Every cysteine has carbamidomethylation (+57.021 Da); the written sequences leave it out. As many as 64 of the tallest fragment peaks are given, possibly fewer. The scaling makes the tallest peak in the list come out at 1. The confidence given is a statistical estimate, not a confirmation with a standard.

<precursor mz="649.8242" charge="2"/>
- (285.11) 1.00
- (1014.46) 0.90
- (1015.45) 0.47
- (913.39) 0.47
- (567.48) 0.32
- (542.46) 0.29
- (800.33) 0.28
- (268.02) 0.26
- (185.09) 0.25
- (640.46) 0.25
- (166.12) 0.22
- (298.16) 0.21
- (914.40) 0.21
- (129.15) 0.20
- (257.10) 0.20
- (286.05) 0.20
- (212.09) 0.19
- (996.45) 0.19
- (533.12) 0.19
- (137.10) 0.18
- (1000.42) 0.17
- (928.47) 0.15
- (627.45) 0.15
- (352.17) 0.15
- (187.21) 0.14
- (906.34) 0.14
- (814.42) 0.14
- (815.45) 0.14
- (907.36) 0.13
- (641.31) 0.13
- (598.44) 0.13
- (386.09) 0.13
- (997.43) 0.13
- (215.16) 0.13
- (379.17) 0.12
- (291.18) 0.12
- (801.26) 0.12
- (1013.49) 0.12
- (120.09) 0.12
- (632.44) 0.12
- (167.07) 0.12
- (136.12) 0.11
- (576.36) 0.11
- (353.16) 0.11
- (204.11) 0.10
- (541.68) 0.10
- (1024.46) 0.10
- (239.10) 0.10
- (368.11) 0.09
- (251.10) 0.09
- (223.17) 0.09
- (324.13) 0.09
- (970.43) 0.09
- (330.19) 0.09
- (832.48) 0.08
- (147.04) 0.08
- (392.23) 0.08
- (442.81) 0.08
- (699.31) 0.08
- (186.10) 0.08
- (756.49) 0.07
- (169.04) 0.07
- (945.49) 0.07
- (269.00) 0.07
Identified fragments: 185.09 -> y1+, 699.31 -> y5+, 800.33 -> y6+, 913.39 -> y7+, 1014.46 -> y8+, 576.36 -> y9++, 285.11 -> b2+, 386.09 -> b3+, 330.19 -> y2-H2O+, 996.45 -> y8-H2O+, 567.48 -> y9-H2O++, 368.11 -> b3-H2O+, 257.10 -> a2+, 136.12 -> imm. Y, 801.26 -> y6+ 13C, 914.40 -> y7+ 13C, 1015.45 -> y8+ 13C
Sequences that fit: {"FHTITTSYYR(+10)": "99%"}
Mods: a heavy SILAC label on R10; Error: +0.6 ppm; Share of listed intensity explained: 44%; Backbone bonds with an ion: 6 of 9; Species: Homo sapiens

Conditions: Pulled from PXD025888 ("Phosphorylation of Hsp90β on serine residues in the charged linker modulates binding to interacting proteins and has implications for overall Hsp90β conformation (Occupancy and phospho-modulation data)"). The sample was taken from Homo sapiens. Which instrument? Orbitrap Fusion. Low-resolution MS/MS; allow 0.5 m/z on fragment masses.